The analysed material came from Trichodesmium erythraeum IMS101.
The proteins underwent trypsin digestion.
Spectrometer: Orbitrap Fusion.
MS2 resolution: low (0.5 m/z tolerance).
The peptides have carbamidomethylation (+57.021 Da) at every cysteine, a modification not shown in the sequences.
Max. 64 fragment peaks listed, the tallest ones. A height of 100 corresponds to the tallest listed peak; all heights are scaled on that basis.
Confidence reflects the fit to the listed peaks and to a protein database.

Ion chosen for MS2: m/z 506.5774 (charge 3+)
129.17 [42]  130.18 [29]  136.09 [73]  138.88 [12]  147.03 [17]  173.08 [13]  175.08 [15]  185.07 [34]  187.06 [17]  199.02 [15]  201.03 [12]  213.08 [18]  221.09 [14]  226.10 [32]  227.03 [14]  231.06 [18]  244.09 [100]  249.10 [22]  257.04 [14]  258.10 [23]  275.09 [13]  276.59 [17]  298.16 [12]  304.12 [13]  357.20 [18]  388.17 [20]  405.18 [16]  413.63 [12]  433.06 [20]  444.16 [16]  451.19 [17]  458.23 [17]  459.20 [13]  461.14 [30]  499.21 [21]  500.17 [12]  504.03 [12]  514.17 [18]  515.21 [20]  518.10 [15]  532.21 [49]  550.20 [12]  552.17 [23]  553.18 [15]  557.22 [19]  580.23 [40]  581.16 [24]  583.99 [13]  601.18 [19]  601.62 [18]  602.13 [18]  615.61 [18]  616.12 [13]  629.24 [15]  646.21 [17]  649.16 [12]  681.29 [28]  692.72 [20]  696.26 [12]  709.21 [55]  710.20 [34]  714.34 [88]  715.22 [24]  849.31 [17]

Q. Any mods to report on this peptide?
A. Modifications to report: none.

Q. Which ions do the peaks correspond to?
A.
147.03: y1 +K
275.09: y2 +Q
461.14: y3 +W
532.21: y4 +A
646.21: y5 +N
304.12: b2 +FR
433.06: b3 +E
580.23: b4 +F
709.21: b5 +E
257.04: y2-H2O
258.10: y2-NH3
444.16: y3-NH3
514.17: y4-H2O
515.21: y4-NH3
552.17: a4
405.18: a3 or y6(2+)
136.09: imm Y

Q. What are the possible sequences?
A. FREFEYNAWQK (99%)

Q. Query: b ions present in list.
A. b2, b3, b4 and b5.